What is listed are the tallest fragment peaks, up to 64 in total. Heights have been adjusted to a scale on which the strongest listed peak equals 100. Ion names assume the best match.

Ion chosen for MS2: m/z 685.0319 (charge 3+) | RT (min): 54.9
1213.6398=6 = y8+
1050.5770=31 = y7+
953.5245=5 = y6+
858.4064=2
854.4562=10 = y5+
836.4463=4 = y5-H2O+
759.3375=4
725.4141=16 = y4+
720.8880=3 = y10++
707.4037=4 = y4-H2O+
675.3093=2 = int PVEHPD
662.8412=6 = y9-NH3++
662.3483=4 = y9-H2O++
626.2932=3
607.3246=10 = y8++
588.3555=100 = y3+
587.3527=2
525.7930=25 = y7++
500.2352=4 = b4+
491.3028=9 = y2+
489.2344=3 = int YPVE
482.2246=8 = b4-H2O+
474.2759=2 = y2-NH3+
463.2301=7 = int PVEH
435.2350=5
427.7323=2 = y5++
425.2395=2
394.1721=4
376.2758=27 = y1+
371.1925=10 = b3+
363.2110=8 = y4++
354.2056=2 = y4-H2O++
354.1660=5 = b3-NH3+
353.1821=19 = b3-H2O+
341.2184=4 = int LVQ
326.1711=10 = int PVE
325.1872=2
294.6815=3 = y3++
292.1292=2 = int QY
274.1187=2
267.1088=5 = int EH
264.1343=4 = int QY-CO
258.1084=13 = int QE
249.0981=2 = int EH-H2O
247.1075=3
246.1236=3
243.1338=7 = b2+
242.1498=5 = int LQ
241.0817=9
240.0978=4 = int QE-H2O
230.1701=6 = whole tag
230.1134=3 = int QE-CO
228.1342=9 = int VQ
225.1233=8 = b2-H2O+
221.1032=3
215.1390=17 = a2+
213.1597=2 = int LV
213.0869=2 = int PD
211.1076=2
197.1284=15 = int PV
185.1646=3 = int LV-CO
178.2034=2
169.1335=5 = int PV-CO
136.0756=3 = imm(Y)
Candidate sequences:
1) ELQELVQYPVEHPDK[+229.1629] [99%]
PTMs: a TMT 6/10/11-plex tag on K15
Formula: C90[13C]4H146N21[15N]O29
Theoretical neutral mass: 2052.0731 Da
Precursor error: +0.4 ppm
Share of listed intensity explained: 90%
Backbone bonds with an ion: 12 of 14
Measured neutral mass: 2052.074 Da

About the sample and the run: The sample material stems from Mus musculus. Sample details: run type: fraction series; material: liver; genotype: Hlcs floxed; time: 24 h fasted; tmt mix: eGFP-injected control and iCre-injected Hlcs liver knockout; fraction: 24. Digestion enzyme: trypsin. Instrument and fragmentation method: Orbitrap Fusion Lumos, HCD.